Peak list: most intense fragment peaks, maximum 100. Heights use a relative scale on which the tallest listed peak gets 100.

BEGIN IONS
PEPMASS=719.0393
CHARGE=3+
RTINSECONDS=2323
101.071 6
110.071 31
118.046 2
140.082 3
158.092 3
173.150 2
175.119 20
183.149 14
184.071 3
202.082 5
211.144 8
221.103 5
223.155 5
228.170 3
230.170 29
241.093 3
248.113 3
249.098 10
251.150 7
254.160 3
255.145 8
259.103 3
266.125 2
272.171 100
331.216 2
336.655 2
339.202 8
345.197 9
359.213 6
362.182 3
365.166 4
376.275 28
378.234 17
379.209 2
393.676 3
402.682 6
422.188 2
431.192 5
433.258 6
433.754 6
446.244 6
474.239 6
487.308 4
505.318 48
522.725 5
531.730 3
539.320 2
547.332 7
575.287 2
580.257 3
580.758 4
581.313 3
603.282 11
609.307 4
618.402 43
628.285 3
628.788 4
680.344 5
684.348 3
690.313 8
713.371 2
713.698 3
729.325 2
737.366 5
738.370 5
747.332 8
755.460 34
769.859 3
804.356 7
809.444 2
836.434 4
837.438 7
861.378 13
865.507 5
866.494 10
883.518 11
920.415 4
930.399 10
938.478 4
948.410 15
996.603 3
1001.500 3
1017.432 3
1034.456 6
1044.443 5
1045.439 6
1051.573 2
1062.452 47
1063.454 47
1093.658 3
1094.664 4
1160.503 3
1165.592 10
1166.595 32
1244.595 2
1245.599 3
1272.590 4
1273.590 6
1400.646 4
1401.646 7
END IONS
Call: [+229.1629]-DEESGGGSNPLQHLEK[+229.1629]
Match confidence: 99%
Calculated monoisotopic mass: 2154.0959 Da; Precursor mass error: +0.1 ppm
Fragment ions: 376.28: y1 | 505.32: y2 | 618.40: y3 | 755.46: y4 | 378.23: y4++ | 883.52: y5 | 996.60: y6 | 1093.66: y7 | 547.33: y7++ | 345.20: b1 | 474.24: b2 | 603.28: b3 | 690.31: b4 | 747.33: b5 | 804.36: b6 | 861.38: b7 | 948.41: b8 | 1062.45: b9 | 1272.59: b11 | 1400.65: b12 | 487.31: y2-H2O | 865.51: y5-H2O | 866.49: y5-NH3 | 433.26: y5-H2O++ | 433.75: y5-NH3++ | 729.33: b5-H2O | 930.40: b8-H2O | 1044.44: b9-H2O | 446.24: a2 | 575.29: a3 | 920.42: a8 | 1034.46: a9 | 1244.60: a11 | 183.15: int(PL-CO) | 184.07: int(SN-H2O) | 202.08: int(SN) | 211.14: int(PL) | 223.16: int(HL-CO) | 241.09: int(GSN-H2O) | 251.15: int(HL) | 259.10: int(GSN) | 266.13: int(QH) | 339.20: int(PLQ) | 379.21: int(LQH) | 101.07: Imm-Q | 110.07: Imm-H | 230.17: intact tag | 1045.44: b9-H2O 13C | 1063.45: b9 13C | 1094.66: y7 13C | 1245.60: a11 13C | 1273.59: b11 13C

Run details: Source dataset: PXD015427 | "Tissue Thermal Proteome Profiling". The biological material was derived from Rattus norvegicus. The protease used was trypsin. Fragmentation: HCD; instrument: Q Exactive.